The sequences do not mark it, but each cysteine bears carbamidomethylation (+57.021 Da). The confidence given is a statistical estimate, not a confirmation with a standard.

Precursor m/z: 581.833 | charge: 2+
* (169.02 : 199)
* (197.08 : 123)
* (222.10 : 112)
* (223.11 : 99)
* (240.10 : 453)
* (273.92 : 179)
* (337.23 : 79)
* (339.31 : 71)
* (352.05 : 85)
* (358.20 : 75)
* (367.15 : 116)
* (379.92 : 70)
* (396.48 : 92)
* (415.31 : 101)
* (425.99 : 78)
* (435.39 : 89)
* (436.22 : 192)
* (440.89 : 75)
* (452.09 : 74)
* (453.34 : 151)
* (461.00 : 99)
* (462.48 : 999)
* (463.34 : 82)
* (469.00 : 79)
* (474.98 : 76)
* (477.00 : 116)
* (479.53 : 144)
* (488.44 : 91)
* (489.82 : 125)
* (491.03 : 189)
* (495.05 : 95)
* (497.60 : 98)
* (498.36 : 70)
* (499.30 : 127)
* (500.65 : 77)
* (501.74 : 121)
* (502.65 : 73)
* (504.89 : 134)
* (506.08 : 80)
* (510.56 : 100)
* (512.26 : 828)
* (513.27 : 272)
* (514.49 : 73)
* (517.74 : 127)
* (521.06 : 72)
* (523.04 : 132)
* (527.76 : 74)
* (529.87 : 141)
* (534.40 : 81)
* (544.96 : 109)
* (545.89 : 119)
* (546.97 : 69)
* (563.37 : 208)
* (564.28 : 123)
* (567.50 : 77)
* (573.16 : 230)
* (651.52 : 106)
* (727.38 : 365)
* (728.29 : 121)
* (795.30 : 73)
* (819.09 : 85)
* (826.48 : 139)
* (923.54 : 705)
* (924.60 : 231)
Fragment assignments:
y3 358.20
y4 415.31
y5 512.26
y7 727.38
y8 826.48
y9 923.54
y9^2+ 462.48
b2 240.10
b3 337.23
b4 436.22
b2-18 222.10
y5 isotope 513.27
y7 isotope 728.29
y9 isotope 924.60
Best match: [Gln->pyro-Glu]-QKPVSKPGPNK
Match confidence: 0.99
Theoretical neutral mass: 1161.6506 Da; Explained intensity: 46%; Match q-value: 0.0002; Species: Homo sapiens; Neutral mass: 1161.651 Da

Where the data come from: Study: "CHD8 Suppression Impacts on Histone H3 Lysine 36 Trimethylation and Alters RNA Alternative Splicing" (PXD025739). The sample was prepared from Homo sapiens. Sample details: strain: iPSC-derived neural progenitor line GM8330-8; material: nuclear fraction; treatment: CHD8 immunoprecipitation (antibody NB100-60417, N-terminal); extract: co-immunoprecipitate, in-gel trypsin digest. The enzyme used for digestion was trypsin. The instrument in this experiment was Orbitrap Fusion; ions were fragmented by HCD. Fragment tolerance: 0.5 m/z.